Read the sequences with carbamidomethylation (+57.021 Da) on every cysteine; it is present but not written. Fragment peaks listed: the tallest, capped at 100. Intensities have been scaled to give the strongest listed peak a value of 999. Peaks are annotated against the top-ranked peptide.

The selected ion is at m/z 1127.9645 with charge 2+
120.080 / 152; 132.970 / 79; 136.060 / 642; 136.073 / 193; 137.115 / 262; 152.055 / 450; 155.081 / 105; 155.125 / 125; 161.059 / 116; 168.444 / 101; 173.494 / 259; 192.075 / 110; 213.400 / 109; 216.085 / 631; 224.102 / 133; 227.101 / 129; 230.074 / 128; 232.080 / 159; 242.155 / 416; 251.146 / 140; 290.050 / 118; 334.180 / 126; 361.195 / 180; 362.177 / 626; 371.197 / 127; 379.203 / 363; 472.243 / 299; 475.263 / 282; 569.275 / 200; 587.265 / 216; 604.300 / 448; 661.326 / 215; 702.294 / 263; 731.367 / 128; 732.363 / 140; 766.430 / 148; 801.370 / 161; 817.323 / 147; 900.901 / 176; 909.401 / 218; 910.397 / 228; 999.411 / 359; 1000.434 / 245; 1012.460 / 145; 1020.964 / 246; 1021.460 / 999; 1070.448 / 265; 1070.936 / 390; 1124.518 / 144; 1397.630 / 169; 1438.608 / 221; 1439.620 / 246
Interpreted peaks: 155.125: y1+ +K[+8.0142], 371.197: y3+ +ES, 472.243: y4+ +T, 587.265: y5+ +D, 702.294: y6+ +D, 817.323: y7+ +D, 379.203: b3+ +QLH, 137.115: y1-H2O+, 999.411: y9-H3PO4+, 361.195: b3-H2O+, 362.177: b3-NH3+, 475.263: b4-NH3+, 604.300: b5-NH3+, 661.326: b6-NH3+, 731.367: b7-H2O+, 732.363: b7-NH3+
Best match: QLHLEGAS[+79.9663]LELS[+79.9663]DDDTESK[+8.0142]
Confidence: 0.99
Chemical formula: C80[13C]6H141N21[15N]2O43P2
Error: -1.2 ppm
Matched intensity: 33%
Protein match: Myosin-10 (MYH10, P35580)
Protein positions: 1945-1963
Residues whose order the peaks leave open: Q1-H3, L4-S12, E17-S18

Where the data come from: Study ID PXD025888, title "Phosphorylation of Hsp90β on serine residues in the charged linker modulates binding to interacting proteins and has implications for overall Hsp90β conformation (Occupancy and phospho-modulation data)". Biological source: Homo sapiens. The measurements were made on Orbitrap Fusion.